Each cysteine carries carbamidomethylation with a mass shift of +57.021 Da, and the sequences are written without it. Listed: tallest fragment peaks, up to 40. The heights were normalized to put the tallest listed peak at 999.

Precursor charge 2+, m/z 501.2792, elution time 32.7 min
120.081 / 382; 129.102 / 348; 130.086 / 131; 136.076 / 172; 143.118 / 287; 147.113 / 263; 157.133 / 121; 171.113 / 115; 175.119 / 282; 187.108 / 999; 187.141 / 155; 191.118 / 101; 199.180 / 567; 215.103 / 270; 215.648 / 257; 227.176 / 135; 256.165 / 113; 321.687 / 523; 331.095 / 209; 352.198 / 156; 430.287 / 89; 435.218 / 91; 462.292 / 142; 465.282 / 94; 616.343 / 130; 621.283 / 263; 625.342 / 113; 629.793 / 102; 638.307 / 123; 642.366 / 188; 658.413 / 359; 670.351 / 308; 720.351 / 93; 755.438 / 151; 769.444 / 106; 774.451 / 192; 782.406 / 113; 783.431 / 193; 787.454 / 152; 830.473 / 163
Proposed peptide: DVEPVTTIK 99%
Mods: none; Formula: C44H76N10O16; Monoisotopic mass: 1000.5441 Da; Mass error: -0.2 ppm; Intensity explained: 32%; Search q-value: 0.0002; Precursor neutral mass: 1000.544 Da; Order not shown by the fragments: D1-V2, P4-V5, T6-I8
Peak identities: y1-H2O+ at 129.10, y1-NH3+ at 130.09, y1+ at 147.11, a2+ at 187.11, b2+ at 215.10, y4+ at 462.29, y6+ at 658.41, y7-H2O+ at 769.44, y7+ at 787.45

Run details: Sample conditions: organism: Metallosphaera javensis; material: whole cells; treatment: none (host monoculture). enzyme=trypsin. Fragment spectra were generated by HCD and measured on Orbitrap Exploris 480.